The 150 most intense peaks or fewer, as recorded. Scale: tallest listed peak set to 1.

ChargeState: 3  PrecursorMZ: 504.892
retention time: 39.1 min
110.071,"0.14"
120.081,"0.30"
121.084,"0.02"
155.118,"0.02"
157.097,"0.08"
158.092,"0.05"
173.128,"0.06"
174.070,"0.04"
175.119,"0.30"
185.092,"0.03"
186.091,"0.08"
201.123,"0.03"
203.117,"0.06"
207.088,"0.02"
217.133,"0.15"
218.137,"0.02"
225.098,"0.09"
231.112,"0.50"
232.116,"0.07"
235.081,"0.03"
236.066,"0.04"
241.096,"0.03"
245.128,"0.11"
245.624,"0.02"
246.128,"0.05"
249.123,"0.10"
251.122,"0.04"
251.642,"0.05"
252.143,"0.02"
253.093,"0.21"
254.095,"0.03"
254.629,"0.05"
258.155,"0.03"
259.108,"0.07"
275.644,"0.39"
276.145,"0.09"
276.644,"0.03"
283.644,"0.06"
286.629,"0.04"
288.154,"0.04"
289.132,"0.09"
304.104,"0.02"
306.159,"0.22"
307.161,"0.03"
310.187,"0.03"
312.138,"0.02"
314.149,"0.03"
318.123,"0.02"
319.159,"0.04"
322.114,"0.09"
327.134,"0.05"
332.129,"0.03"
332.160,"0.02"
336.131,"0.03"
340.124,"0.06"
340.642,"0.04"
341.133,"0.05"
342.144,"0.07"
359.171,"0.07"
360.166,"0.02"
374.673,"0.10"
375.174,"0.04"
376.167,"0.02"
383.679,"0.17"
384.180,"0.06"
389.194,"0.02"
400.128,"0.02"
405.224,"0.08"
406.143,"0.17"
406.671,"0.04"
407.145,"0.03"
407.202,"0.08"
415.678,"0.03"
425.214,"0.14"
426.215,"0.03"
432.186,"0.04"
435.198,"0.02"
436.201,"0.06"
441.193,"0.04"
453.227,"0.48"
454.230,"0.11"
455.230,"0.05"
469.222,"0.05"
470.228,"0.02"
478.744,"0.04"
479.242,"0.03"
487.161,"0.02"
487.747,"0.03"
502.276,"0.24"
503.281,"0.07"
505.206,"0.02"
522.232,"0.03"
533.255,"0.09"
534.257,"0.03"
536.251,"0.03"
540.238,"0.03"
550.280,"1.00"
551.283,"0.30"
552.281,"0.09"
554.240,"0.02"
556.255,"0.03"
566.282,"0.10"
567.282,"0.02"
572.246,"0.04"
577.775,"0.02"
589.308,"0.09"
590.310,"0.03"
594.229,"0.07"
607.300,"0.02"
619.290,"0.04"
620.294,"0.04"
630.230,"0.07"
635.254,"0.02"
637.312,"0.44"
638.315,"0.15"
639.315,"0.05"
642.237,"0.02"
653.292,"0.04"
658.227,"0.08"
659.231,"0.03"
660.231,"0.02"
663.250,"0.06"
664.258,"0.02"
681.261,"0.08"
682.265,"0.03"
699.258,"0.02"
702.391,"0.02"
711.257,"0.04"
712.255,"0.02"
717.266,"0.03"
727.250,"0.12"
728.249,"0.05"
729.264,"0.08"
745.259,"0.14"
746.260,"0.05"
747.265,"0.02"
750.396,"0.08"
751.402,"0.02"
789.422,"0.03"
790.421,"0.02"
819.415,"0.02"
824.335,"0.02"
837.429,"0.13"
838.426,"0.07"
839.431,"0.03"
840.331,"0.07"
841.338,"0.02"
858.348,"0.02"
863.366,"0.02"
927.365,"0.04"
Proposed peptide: EFM(ox)DHSISPFMR
Posterior probability: 0.99
Close rivals: none
Explained intensity: 62%
Bond coverage: 8 of 11
Residues whose order the peaks leave open: E1-D4
Ions assigned: 110.071 [immonium H], 120.081 [immonium F], 121.084 [immonium F 13C], 157.097 [int. SP-CO], 158.092 [y1-NH3], 173.128 [int. SI-CO], 175.119 [y1], 185.092 [int. SP], 201.123 [int. SI], 207.088 [int. HS-H2O], 217.133 [int. PF-CO], 218.137 [int. PF-CO 13C], 225.098 [int. HS], 245.128 [int. PF], 249.123 [a2], 253.093 [int. DH], 254.095 [int. DH 13C], 259.108 [b2-H2O], 275.644 [y4++], 276.145 [y4++ 13C], 276.644 [y4++ 13C2], 288.154 [int. SIS], 289.132 [y2-NH3], 306.159 [y2], 307.161 [y2 13C], 314.149 [int. SPF-H2O], 319.159 [y5++], 322.114 [int. DHS-H2O], 332.160 [int. SPF], 340.124 [int. DHS], 376.167 [int. PFM], 400.128 [int. M(ox)DH], 406.143 [b3-H2O], 407.145 [b3-H2O 13C], 425.214 [int. HSIS], 426.215 [int. HSIS 13C], 436.201 [y3-NH3], 453.227 [y3], 454.230 [y3 13C], 455.230 [y3 13C2], 478.744 [y8-H2O++], 479.242 [y8-H2O++ 13C], 487.161 [int. M(ox)DHS], 487.747 [y8++], 533.255 [y4-NH3], 534.257 [y4-NH3 13C], 536.251 [y9-H2O++], 550.280 [y4], 551.283 [y4 13C], 552.281 [y4 13C2], 637.312 [y5], 638.315 [y5 13C], 639.315 [y5 13C2], 658.227 [b5-H2O], 659.231 [b5-H2O 13C], 660.231 [b5-H2O 13C2], 745.259 [b6-H2O], 746.260 [b6-H2O 13C], 747.265 [b6-H2O 13C2], 750.396 [y6], 751.402 [y6 13C], 819.415 [y7-H2O], 837.429 [y7], 838.426 [y7 13C], 839.431 [y7 13C2], 858.348 [b7-H2O]

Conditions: The sample was prepared from Homo sapiens. These are HCD spectra.